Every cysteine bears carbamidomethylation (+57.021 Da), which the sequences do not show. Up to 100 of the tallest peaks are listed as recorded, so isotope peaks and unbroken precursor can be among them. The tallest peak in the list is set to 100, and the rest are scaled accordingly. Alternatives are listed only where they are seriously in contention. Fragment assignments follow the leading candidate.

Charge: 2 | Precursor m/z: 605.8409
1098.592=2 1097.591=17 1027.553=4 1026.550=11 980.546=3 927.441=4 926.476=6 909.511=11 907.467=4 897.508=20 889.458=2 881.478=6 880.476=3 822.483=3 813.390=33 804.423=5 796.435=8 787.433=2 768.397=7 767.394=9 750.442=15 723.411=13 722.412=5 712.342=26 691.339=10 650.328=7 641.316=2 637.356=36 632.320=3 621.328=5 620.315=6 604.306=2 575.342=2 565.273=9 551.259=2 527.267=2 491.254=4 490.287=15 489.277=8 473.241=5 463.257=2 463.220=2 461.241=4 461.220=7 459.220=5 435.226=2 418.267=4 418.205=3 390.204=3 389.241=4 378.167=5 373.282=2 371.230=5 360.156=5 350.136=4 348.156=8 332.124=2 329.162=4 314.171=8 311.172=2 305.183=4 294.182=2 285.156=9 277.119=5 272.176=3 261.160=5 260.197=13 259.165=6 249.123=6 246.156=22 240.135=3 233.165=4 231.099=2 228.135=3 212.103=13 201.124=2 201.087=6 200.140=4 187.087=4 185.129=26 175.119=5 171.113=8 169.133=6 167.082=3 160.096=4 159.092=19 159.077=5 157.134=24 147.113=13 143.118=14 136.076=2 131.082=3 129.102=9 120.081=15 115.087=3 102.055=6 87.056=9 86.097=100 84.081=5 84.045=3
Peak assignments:
mz,ion
147.113,y1 +K
260.197,y2 +I
389.241,y3 +E
490.287,y4 +T
637.356,y5 +F
750.442,y6 +I
897.508,y7 +F
1026.550,y8 +E
1097.591,y9 +A
185.129,b2 +IA
314.171,b3 +E
461.241,b4 +F
129.102,y1-H2O
371.230,y3-H2O
880.476,y7-NH3
804.423,b7-H2O
157.134,a2
201.087,internal AE
231.099,internal TE
233.165,internal FI-CO
249.123,internal FT
261.160,internal FI
277.119,internal EF
348.156,internal AEF
360.156,internal FTE-H2O
378.167,internal FTE
390.204,internal EFI
491.254,internal IFTE
84.045,imm(E-H2O)
84.081,imm(K-NH3)
86.097,imm(L/I)
102.055,imm(E)
120.081,imm(F)
1027.553,y8 isotope
1098.592,y9 isotope
Match: IAEFIFTEIK, probability 0.99
Molecular formula: C59H91N11O16
Monoisotopic mass: 1209.6645 Da
Share of listed intensity explained: 51%
Bonds covered: 9 of 9
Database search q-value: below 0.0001
From protein: 6-carboxy-5,6,7,8-tetrahydropterin synthase (queD, A0A0B7GTC4)
Protein positions: 85-94
Observed mass: 1209.667 Da
Order taken from the database: none
Likely interfering peptide: GLNLTFFGDAR, charge 2, m/z 605.82; its peaks: b2 171.113, y1 175.119, y2 246.156, b3 285.156, y4 418.205, y5 565.273, y6 712.342, y7 813.390, y8 926.476

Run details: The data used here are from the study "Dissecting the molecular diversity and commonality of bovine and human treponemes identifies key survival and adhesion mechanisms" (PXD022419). Recorded for this sample: organism: Treponema phagedenis; material: cell pellet. Digestion protease: trypsin. Tandem mass spectra were obtained on Q Exactive.